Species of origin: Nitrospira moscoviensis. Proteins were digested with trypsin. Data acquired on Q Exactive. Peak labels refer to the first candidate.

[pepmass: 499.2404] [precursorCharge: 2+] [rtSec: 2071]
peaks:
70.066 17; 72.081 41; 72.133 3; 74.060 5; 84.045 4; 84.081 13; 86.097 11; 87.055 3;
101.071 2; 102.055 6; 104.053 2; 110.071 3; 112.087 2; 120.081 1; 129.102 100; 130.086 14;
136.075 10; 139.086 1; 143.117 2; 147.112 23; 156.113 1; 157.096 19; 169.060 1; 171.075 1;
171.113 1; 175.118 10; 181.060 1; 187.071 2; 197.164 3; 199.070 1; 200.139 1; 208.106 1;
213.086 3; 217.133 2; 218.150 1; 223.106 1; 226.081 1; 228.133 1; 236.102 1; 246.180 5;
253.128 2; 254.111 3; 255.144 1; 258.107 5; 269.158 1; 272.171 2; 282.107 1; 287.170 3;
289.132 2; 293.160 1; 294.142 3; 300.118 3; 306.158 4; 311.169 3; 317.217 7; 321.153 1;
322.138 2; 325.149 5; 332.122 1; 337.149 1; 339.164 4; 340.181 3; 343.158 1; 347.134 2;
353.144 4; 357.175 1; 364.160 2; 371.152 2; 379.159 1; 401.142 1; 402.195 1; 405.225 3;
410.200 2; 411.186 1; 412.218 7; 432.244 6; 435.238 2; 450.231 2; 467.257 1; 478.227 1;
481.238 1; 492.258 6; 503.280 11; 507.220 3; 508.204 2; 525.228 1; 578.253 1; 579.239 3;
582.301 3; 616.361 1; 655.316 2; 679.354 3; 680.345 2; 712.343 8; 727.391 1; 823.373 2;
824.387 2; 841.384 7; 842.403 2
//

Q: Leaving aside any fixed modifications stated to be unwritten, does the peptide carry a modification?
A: No, none.

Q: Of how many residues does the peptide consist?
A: Length: 9 residues.

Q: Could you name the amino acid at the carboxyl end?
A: Arginine [R].

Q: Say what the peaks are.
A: y1 = 175.118, y2 = 306.158, y3 = 405.225, y4 = 492.258, y5 = 655.316, y6 = 712.343, y7 = 841.384, b2 = 157.096, b4 = 343.158, y2-NH3 = 289.132, b2-H2O = 139.086, b4-H2O = 325.149, a2 = 129.102, internal-EG-H2O = 169.060, internal-EG = 187.071, V immonium = 72.081, E-H2O immonium = 84.045, E immonium = 102.055, M immonium = 104.053, R-NH3 immonium = 112.087, Y immonium = 136.075

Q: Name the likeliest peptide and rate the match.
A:
#1 GVEGYSVMR: 99%

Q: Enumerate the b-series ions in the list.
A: b2 and b4.